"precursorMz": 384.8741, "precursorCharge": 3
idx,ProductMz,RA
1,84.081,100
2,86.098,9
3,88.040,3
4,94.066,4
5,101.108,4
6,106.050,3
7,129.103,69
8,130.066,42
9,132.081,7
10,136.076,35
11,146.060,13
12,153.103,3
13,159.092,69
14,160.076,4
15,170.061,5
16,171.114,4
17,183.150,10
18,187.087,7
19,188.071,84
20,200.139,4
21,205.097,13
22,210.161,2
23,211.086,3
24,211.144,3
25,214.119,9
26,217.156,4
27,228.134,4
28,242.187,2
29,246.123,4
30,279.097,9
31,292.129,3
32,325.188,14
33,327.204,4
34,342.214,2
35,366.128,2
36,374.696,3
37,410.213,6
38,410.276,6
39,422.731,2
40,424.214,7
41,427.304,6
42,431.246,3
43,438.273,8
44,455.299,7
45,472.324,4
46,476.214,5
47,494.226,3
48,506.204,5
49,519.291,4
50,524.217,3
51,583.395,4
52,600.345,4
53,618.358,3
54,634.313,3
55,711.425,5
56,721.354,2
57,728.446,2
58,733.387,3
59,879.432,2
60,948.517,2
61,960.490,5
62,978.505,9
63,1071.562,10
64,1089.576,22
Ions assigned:
y(1)+ +W 205.097
y(2)+ +S 292.129
b(3)+ +KVN 342.214
b(4)+ +L 455.299
b(5)+ +K 583.395
b(7)++ +YD 431.246
b(8)+ +S 948.517
y(1)-H2O+ 187.087
b(2)-H2O+ 210.161
b(2)-NH3+ 211.144
b(3)-NH3+ 325.188
b(4)-NH3+ 438.273
b(6)-H2O+ 728.446
b(7)-NH3++ 422.731
a(1)+ 101.108
a(4)+ 427.304
int(VNL) 327.204
int(YDS) 366.128
int(KYDS) 494.226
int(NLKY) 519.291
Imm-K-NH3 84.081
Imm-L/I 86.098
Imm-D 88.040
Imm-Y 136.076
Imm-W 159.092
Suggested sequence: KVNLKYDSW 99%
Mods: none
Precursor error: +2.6 ppm
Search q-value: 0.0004
Taxon: Homo sapiens
Stretches of unproven order: K1-N3, Y6-D7

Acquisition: Sample from Homo sapiens. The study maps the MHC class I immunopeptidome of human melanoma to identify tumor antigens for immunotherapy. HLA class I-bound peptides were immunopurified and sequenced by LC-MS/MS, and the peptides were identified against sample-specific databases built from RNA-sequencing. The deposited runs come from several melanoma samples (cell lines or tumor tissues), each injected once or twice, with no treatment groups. Recorded for this sample: extract: MHC class I immunoprecipitated peptides. Prep note: protease digestion skipped. Instrument = orbitrap.